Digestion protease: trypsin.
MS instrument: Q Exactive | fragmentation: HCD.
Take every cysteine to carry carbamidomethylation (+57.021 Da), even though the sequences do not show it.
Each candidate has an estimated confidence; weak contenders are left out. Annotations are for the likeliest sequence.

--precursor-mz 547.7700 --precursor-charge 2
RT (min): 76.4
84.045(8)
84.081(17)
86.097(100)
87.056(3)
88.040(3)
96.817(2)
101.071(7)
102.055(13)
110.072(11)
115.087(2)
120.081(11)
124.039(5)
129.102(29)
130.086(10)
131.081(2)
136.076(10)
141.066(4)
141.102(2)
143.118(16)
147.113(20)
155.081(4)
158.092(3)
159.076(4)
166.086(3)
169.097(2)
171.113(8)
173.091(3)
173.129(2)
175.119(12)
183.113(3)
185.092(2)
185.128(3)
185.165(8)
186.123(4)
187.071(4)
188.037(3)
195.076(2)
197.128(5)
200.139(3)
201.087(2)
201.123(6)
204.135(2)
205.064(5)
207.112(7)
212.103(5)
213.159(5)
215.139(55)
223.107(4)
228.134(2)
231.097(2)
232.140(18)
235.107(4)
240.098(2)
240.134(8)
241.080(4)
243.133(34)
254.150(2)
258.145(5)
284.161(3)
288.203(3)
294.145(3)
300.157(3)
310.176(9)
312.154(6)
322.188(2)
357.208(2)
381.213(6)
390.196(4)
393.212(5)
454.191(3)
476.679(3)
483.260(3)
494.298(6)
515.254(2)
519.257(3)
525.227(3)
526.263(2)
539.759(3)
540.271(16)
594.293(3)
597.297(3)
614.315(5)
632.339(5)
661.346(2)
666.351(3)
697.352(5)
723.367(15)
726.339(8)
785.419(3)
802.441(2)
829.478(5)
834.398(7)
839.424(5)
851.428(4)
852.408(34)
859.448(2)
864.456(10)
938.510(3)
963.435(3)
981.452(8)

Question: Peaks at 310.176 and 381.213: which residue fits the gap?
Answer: Gap of 71.037 observed, consistent with residue mass 71.037 for alanine (A).

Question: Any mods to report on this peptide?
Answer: Yes, it carries deamidation on N6.

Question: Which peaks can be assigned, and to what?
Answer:
y1 +K	147.113
y2 +Y	310.176
y3 +A	381.213
y4 +L	494.298
y6 +GN(deam)	666.351
y7 +G	723.367
y8 +E	852.408
y9 +E	981.452
b2 +LE	243.133
y1-H2O	129.102
y1-NH3	130.086
y8-H2O	834.398
y9-H2O	963.435
a2	215.139
internal EG-CO	159.076
internal LA	185.128
internal EG	187.071
internal AY-CO	207.112
internal AY	235.107
internal N(deam)LA	300.157
E-H2O immonium	84.045
K-NH3 immonium	84.081
L/I immonium	86.097
E immonium	102.055
Y immonium	136.076

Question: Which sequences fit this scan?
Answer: LEEGGN(deam)LAYK (near certain)

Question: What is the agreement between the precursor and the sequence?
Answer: Taking 547.7719 as the calculated m/z, the error equals -3.4 ppm.

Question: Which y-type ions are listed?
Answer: y1, y2, y3, y4, y6, y7, y8 and y9.

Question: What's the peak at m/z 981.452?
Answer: The peak at m/z 981.452 belongs to y9, i.e. the last 9 residues (EEGGNLAYK), charge 1+.